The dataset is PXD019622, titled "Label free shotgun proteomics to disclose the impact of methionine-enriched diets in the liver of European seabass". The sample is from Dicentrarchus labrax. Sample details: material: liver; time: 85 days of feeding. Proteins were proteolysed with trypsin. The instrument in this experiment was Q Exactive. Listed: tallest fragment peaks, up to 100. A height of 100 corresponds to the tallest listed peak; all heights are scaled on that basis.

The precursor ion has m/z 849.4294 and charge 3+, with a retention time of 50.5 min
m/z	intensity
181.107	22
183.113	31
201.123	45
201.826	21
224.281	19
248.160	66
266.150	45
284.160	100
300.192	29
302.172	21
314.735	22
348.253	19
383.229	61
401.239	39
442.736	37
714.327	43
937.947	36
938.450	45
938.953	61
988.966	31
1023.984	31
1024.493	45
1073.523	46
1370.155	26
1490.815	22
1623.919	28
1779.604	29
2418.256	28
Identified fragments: 248.160 is y2 +TK, 714.327 is y6, 937.947 is y17++, 1023.984 is y19++ +AT, 1073.523 is y20++ +V, 201.123 is b2 +VT, 302.172 is b3 +T, 401.239 is b4 +V, 183.113 is b2-H2O, 284.160 is b3-H2O, 383.229 is b4-H2O, 300.192 is int. TVV, 938.450 is y17++ isotope, 938.953 is y17++ 2nd isotope, 1024.493 is y19++ isotope
Leading candidate: VTTVVATPGQGPDRPQEVSYTDTK (0.90)
Modifications: none; Chemical formula: C109H176N30O40; Monoisotopic mass: 2545.2660 Da; Precursor error: +0.1 ppm; Explained intensity: 67%; Precursor neutral mass: 2545.266 Da